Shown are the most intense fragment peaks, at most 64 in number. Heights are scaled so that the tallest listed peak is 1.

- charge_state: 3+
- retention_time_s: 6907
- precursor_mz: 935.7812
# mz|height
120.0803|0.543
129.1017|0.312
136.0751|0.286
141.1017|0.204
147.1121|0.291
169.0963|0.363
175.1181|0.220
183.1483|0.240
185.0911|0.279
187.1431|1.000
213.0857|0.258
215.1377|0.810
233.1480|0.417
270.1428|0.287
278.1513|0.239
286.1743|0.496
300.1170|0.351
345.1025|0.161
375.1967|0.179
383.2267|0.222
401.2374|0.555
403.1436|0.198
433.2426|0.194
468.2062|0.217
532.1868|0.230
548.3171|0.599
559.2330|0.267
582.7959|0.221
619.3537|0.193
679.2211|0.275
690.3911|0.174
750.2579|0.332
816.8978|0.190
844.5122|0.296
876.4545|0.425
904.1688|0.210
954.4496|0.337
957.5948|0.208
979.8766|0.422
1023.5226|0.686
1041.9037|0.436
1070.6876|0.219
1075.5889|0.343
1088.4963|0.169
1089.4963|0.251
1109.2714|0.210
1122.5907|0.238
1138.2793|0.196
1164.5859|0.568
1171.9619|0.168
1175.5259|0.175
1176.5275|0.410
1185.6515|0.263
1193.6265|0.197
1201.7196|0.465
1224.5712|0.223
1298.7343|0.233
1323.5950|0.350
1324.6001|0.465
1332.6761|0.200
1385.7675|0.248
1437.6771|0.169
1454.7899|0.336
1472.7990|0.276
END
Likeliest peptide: ELENAEFIPMPDSPAPLSAAFSQSEK
Estimated probability: 0.60
Observed mass: 2804.322 Da
Annotated peaks: 120.0803 [imm F], 129.1017 [y1-H2O], 147.1121 [y1], 215.1377 [a2], 468.2062 [b4-H2O], 582.7959 [y11++], 954.4496 [y9], 1164.5859 [y11], 1332.6761 [y13]

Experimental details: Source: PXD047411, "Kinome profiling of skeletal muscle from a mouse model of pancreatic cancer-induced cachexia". The sample derives from Mus musculus. Experimental condition: strain: C57BL/6J; material: quadriceps muscle; extract: multiplexed kinase inhibitor bead enrichment. Proteins were cut into peptides with trypsin. The fragmentation method was HCD, and the measurements were made on Q Exactive HF.